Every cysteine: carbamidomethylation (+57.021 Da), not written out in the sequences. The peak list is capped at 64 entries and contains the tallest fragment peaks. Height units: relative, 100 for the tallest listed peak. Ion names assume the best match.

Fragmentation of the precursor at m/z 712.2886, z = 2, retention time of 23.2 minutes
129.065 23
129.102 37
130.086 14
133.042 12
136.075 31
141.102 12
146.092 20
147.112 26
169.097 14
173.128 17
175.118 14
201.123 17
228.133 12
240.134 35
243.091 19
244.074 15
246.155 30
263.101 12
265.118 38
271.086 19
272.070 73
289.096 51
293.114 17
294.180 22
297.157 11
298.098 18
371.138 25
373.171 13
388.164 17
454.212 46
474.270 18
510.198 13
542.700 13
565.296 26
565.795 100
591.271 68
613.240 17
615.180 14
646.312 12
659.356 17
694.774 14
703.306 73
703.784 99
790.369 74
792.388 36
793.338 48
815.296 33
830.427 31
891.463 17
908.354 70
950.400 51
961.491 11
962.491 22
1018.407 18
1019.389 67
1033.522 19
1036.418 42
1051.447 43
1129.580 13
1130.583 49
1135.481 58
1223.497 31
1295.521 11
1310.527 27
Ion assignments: 147.112 [y1], 294.180 [y2], 454.212 [y3], 591.271 [y4], 793.338 [y6], 908.354 [y7], 1036.418 [y8], 1135.481 [y9], 1295.521 [y10], 289.096 [b2], 388.164 [b3], 129.102 [y1-H2O], 130.086 [y1-NH3], 1018.407 [y8-H2O], 1019.389 [y8-NH3], 510.198 [y8-NH3++], 271.086 [b2-H2O], 272.070 [b2-NH3], 371.138 [b3-NH3], 613.240 [b5-H2O], 815.296 [b7-H2O], 703.784 [p-NH3++], 228.133 [internal VQ], 298.098 [internal HC], 133.042 [immonium C(cam)]
Candidate sequences:
1. QCVQDSDHCFK 0.99
Modified residues: only the fixed ones | Chemical formula: C57H86N18O21S2 | Calculated mass: 1422.5656 Da | Mass error: -2.1 ppm | Intensity explained: 47% | Backbone bonds with an ion: 9 of 10 | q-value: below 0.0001 | Protein's organism: Homo sapiens | Neutral mass: 1422.563 Da

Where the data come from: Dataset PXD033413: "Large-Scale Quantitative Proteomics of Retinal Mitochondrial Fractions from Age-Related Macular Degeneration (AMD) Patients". Species: Homo sapiens. Sample conditions: material: retinal pigment epithelium, organelle-enriched fraction; clinical group: early AMD (Minnesota Grading System stage 2). Digestion was done with trypsin. Instrument of acquisition: Orbitrap Fusion Lumos.